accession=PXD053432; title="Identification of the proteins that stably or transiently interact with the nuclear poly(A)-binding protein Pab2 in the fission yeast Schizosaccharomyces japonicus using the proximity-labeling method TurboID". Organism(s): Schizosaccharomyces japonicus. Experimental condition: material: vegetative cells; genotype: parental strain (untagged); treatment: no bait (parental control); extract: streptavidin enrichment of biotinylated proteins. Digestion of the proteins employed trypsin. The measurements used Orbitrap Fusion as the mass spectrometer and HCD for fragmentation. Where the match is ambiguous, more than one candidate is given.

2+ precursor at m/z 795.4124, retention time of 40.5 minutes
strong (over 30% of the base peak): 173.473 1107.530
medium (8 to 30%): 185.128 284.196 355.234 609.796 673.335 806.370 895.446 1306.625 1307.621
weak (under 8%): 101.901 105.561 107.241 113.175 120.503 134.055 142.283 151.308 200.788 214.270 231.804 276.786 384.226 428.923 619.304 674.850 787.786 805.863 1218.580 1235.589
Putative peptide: LAVAQPDYLTVEDR
Estimated confidence: 90%
Other possibilities: n/a
Molecular formula: C70H112N18O24; Monoisotopic mass: 1588.8097 Da; Error: +0.4 ppm; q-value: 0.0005; From protein: Aminopeptidase (ape2, B6JXP0); Protein positions: 566-579; Order not fixed by the main ion series: L1-A2, P6-D7, Y8-L9, T10-R14
Fragment matches:
  1107.53 y9
  355.23 b4
  284.20 b3
  185.13 b2
  1307.62 y11 13C
  1306.63 y11
  895.45 y7
  1235.59 y10
  619.30 y5